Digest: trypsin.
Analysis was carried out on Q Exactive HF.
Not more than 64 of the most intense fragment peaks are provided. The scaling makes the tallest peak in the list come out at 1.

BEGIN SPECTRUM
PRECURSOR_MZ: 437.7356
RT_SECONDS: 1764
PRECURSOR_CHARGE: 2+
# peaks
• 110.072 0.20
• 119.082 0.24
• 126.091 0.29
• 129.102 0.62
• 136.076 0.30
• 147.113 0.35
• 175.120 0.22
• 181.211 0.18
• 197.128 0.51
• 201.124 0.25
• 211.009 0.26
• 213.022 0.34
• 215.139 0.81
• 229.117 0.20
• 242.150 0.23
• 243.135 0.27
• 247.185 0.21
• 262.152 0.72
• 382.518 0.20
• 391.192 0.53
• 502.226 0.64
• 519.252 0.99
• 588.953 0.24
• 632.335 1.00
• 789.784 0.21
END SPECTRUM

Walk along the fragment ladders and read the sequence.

Precursor neutral mass is 873.457 Da (m/z 437.7356, charge state 2+).

y series (read from the C-terminus; start 19.018, water plus a proton):
y1 175.120: +156.102 = R
y2 262.152: +87.032 = S
y3 391.192: +129.040 = E
y4 519.252: +128.060 = Q
y5 632.335: +113.083 = L/I
From the final y ion to the full peptide (MH+): 242.13 = a gap that could be E + L/I, or K + N

These singly charged ions give only part of the sequence: [gap 242.13]LQESR. Leu and Ile weigh the same, so both are written L.

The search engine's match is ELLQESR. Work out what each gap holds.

242.13: EL, 242.127 by calculation
Peptide mass: 873.456 Da (calculated).

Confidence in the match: 98%
Ions assigned: {"175.12": "y1", "262.15": "y2", "391.19": "y3", "519.25": "y4", "632.34": "y5", "243.14": "b2", "502.23": "y4-17", "215.14": "a2", "242.15": "int(LQ)"}